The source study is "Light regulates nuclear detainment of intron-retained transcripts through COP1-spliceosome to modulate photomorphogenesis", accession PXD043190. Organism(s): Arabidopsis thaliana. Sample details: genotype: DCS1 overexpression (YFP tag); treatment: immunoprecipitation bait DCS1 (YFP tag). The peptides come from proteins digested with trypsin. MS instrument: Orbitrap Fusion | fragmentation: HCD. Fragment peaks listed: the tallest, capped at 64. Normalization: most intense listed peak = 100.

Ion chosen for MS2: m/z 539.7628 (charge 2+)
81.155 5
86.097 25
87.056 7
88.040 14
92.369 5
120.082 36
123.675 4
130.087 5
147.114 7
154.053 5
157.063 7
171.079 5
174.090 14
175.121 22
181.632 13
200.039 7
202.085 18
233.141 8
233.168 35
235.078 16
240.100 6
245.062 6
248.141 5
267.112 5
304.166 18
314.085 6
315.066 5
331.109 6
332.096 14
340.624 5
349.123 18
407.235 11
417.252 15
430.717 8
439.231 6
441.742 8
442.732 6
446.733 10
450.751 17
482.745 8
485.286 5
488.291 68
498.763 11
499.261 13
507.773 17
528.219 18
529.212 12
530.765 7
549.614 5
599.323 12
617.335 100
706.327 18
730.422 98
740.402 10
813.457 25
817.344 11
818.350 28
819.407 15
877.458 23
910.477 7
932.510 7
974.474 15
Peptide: NSM[+15.9949]LEAIER
Conf.: 0.99
PTMs: oxidation on M3
Monoisotopic mass: 1077.5125 Da
Precursor mass error: -1.3 ppm
Cleavages seen: 8 of 8
Stretches of unproven order: none
Peak assignments:
- 86.097: imm. L/I
- 87.056: a1
- 174.090: a2
- 175.121: y1
- 202.085: b2
- 235.078: int SM[+15.9949]
- 304.166: y2
- 331.109: b3-H2O
- 332.096: b3-NH3
- 349.123: b3
- 407.235: y7-CH4SO++
- 417.252: y3
- 430.717: y7-NH3++
- 439.231: y7++
- 450.751: y8-CH4SO++
- 482.745: y8++
- 488.291: y4
- 507.773: parent-CH4SO++
- 530.765: parent-H2O++
- 599.323: y5-H2O
- 617.335: y5
- 730.422: y6
- 813.457: y7-CH4SO
- 877.458: y7